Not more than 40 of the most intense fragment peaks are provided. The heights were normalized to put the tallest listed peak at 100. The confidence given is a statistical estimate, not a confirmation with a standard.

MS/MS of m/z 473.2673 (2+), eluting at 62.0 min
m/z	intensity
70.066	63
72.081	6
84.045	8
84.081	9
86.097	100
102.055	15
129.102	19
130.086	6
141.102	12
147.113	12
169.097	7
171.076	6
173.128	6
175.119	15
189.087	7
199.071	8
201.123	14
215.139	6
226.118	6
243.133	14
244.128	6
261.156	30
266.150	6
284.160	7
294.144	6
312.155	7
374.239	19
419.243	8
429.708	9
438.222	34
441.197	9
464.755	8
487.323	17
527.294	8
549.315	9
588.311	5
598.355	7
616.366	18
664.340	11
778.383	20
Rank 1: ESIEIINK, 0.90
Formula: C41H72N10O15 | Monoisotopic mass: 944.5179 Da | Bonds covered: 5 of 7 | Observed mass: 944.520 Da | Residues the ladder does not order: E1-I3
Peaks accounted for: 147.113 = y_1 +K | 261.156 = y_2 +N | 374.239 = y_3 +I | 487.323 = y_4 +I | 616.366 = y_5 +E | 129.102 = y_1-18 | 130.086 = y_1-17 | 244.128 = y_2-17 | 598.355 = y_5-18 | 199.071 = b_2-18 | 312.155 = b_3-18 | 441.197 = b_4-18 | 102.055 = a_1 | 189.087 = a_2 | 464.755 = p-17^2 | 173.128 = SI-28 internal | 201.123 = SI internal | 215.139 = IE-28 internal | 243.133 = IE internal | 84.045 = immonium E-18 | 84.081 = immonium K-17 | 86.097 = immonium L/I

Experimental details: Species listed for the study: Homo sapiens and Mus musculus. The protease used was trypsin. Acquired on Q Exactive.